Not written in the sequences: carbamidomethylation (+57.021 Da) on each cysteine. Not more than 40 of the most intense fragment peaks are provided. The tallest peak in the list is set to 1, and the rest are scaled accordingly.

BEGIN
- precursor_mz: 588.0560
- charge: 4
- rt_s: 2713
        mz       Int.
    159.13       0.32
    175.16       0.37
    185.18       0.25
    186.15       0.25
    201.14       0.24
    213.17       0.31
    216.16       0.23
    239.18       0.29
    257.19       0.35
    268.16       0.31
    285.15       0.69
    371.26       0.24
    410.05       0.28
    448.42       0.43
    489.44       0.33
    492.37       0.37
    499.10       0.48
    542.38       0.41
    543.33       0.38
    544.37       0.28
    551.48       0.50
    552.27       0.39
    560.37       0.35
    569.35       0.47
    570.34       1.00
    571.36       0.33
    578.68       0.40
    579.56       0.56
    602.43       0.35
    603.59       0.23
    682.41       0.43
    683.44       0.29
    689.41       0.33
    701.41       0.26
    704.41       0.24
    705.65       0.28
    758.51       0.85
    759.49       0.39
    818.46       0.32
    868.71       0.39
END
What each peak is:
| m/z | ion |
|---|---|
| 175.16 | y1 +R |
| 489.44 | y4 +QSV |
| 602.43 | y5 +L |
| 701.41 | y6 +V |
| 758.51 | y7 +G |
| 448.42 | y8^2 +H |
| 868.71 | y16^2 |
| 579.56 | y16^3 |
| 689.41 | y20^3 |
| 285.15 | b2 +FH |
| 257.19 | a2 |
| 371.26 | a4 |
| 759.49 | y7 iso1 |
Peptide candidates:
1. FHGGSKPDLADLDTHGVLQSVR [0.99]
Modifications: none | Theoretical neutral mass: 2348.1873 Da | Explained intensity: 37% | Bonds covered: 8 of 21 | Species: Trypanosoma brucei

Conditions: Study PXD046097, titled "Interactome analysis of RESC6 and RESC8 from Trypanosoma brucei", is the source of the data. The analysed material came from Trypanosoma brucei. Conditions of this sample: strain: procyclic form 29-13; material: mitochondrial extract; extract: streptavidin pulldown of biotinylated proteins; genotype: RESC6-TurboID, RESC14 RNAi. The protease here was trypsin. The fragmentation method was HCD, and the measurements were made on Orbitrap Fusion Lumos. Fragment m/z values are accurate only to about 0.5.